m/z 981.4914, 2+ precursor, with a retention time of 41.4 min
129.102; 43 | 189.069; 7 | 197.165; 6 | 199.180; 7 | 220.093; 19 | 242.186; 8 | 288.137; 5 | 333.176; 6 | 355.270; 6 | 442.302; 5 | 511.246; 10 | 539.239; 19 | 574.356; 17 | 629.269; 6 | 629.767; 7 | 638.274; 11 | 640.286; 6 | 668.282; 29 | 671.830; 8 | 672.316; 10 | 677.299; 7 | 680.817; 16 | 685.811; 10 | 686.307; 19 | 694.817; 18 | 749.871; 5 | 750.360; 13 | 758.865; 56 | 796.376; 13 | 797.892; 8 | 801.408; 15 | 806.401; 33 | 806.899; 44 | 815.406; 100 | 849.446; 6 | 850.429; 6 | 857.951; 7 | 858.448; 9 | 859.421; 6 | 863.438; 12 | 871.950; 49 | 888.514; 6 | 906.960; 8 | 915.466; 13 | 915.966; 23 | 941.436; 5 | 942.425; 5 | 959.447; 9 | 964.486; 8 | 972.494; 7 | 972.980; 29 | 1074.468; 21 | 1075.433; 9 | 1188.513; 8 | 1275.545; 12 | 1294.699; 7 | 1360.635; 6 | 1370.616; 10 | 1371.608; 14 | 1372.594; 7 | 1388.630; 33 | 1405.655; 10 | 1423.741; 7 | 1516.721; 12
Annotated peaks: 189.069 is b2, 220.093 is y2, 242.186 is internal LK, 288.137 is b3, 333.176 is y3, 355.270 is internal LKI, 442.302 is internal SLKI, 511.246 is a5, 539.239 is b5, 574.356 is y5, 629.269 is b11-H2O++, 629.767 is b11-NH3++, 638.274 is b11++, 640.286 is a6, 668.282 is b6, 685.811 is b12-H2O++, 686.307 is b12-NH3++, 694.817 is b12++, 758.865 is b13++, 796.376 is b7, 806.401 is b14-H2O++, 806.899 is b14-NH3++, 815.406 is b14++, 863.438 is b15-NH3++, 871.950 is b15++, 888.514 is y8, 915.466 is b16++, 915.966 is y16++, 941.436 is b8-H2O, 959.447 is b8, 972.494 is precursor-H2O++, 972.980 is precursor-NH3++, 1074.468 is b9, 1188.513 is b10, 1275.545 is b11, 1294.699 is y11, 1360.635 is a12, 1370.616 is b12-H2O, 1371.608 is b12-NH3, 1388.630 is b12, 1423.741 is y12, 1516.721 is b13
Putative peptide: MGVNHEKYDNSLKIISN (confidence 0.99)
Mods: none; Formula: C84H136N24O28S; Monoisotopic mass: 1960.9677 Da; Precursor error: +0.3 ppm; Protein match: Glyceraldehyde-3-phosphate dehydrogenase (GAPDH, P04406); Location: 133-149; Species: Homo sapiens; Order not shown by the fragments: N4-H5

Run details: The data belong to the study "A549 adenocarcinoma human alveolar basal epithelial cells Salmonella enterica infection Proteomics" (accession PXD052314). Organisms in this study: Escherichia coli and Homo sapiens. Conditions of this sample: strain: A549; material: cells. The experiment did not involve protease digestion of the sample. Mass spectrometer Orbitrap Exploris 480, fragmentation HCD.